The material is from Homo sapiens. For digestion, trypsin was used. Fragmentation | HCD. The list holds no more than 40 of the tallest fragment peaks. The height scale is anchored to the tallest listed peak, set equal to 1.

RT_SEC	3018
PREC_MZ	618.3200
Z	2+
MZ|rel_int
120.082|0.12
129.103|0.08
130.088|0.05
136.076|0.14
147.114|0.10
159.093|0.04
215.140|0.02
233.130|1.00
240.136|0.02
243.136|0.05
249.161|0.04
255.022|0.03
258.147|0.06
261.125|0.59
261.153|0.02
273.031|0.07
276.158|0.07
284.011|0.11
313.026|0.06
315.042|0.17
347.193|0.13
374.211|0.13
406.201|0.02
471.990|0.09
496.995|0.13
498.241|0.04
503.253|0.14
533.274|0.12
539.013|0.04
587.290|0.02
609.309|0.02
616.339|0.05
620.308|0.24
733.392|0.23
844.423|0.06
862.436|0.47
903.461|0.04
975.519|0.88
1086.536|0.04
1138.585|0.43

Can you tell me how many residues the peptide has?
Length: 10 residues.

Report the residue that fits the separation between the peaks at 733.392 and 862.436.
Peak-to-peak difference 129.044; matches glutamate (E), residue mass 129.043.

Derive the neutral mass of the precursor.
By the relation M = (m/z − 1.00728) × 2, M is 1234.625 Da.

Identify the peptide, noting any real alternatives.
PYLELSWAEK
Estimated confidence: probable
Not ruled out: none close

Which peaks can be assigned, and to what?
147.114 (y1) | 276.158 (y2) | 347.193 (y3) | 533.274 (y4) | 620.308 (y5) | 733.392 (y6) | 862.436 (y7) | 975.519 (y8) | 1138.585 (y9) | 261.125 (b2) | 374.211 (b3) | 503.253 (b4) | 616.339 (b5) | 129.103 (y1-H2O) | 130.088 (y1-NH3) | 258.147 (y2-H2O) | 844.423 (y7-H2O) | 233.130 (a2) | 215.140 (internal LE-CO) | 243.136 (internal LE) | 406.201 (internal YLE) | 136.076 (imm Y) | 159.093 (imm W)

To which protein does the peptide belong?
Protein HEXIM2 (HEXIM2, Q96MH2), residues 104 to 113.

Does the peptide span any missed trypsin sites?
It has none.

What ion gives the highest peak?
Ion: a2. m/z: 233.130. Corresponds to the first 2 residues (PY), charge 1+, minus CO.